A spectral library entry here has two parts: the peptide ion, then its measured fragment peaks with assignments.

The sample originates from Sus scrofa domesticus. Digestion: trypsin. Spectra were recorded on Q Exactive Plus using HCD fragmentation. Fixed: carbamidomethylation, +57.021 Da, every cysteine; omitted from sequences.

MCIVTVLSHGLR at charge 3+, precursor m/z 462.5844
104.0531	979	M immonium
110.0715	106	H immonium
133.0428	114	C(cam) immonium
149.0741	838	?
173.1282	364	VT-CO internal
175.0897	86	?
175.1188	126	y1
183.1125	133	VT-H2O internal
185.1646	420	IV-CO internal
201.1230	336	VT internal
213.1594	195	IV internal
241.6451	146	y4^2+
246.1266	824	CI-CO internal
264.0829	172	a2
274.1214	345	CI internal
275.0513	187	?
282.1805	134	?
285.1609	109	y5^2+
292.0778	622	b2
296.1961	92	IVT-H2O internal
314.1522	118	?
314.2068	130	IVT internal
341.7027	180	y6^2+
345.2236	256	y3
359.0280	173	?
373.1891	92	CIV internal
391.2368	164	y7^2+
405.1616	127	b3
429.0876	88	?
441.7603	262	y8^2+
456.2267	99	?
482.2830	294	y4
491.2948	257	y9^2+
547.8350	61	y10^2+
569.3143	823	y5
627.8531	57	y11^2+
682.3982	887	y6
781.4662	423	y7
882.5133	999	y8
981.5820	497	y9
Posterior probability: 0.99

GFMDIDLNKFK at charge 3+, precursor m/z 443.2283
104.0531	267	M immonium
120.0808	994	F immonium
129.1022	131	y1-H2O
130.0686	50	?
130.0861	79	y1-NH3
136.0756	41	?
147.1125	98	y1
174.0577	28	?
177.0939	33	?
177.1020	999	a2
196.1445	26	?
201.0688	78	?
201.1232	297	DI-CO internal
203.1176	29	?
205.0967	128	b2
219.0798	97	MD-CO internal
226.1184	57	?
229.1177	113	DI internal
243.1453	58	NK internal
247.0743	240	MD internal
251.1210	24	?
278.1533	34	?
294.1809	76	y2
343.1611	34	DLN internal
344.1441	94	DID internal
422.2752	55	y3
439.2591	86	y7^2+
471.2556	26	DLNK internal
475.1847	65	MDID internal
496.7733	61	y8^2+
536.3190	86	y4
562.2936	109	y9^2+
649.4009	138	y5
728.3378	23	?
731.4099	24	?
764.4291	345	y6
846.4273	39	?
860.4836	23	y7-NH3
877.5117	129	y7
992.5391	152	y8
Posterior probability: 0.99

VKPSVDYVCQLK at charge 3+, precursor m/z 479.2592
101.0713	107	Q immonium
120.0808	105	?
129.1021	948	y1-H2O
130.0863	117	y1-NH3
136.0755	800	Y immonium
143.1177	154	?
147.1123	150	y1
185.0918	154	?
196.1444	147	?
197.1280	149	?
199.1799	261	?
214.1545	129	?
227.1751	302	?
235.1436	107	?
249.1594	100	?
251.1022	200	?
253.1182	160	?
260.1967	143	y2
265.1907	112	?
279.0973	107	?
289.0955	332	?
339.1657	102	?
341.1813	96	?
392.2134	201	?
399.1867	433	PSVD internal
402.1801	107	CQL internal
470.2704	143	?
489.2771	132	?
505.2982	168	?
527.2817	164	?
548.2852	999	y4
560.3383	192	?
562.2495	106	PSVDY internal
626.3495	240	b6
647.3535	460	y5
688.3969	115	?
716.4023	259	?
789.4111	135	b7
810.4189	176	y6
925.4383	128	y7
Posterior probability: 0.99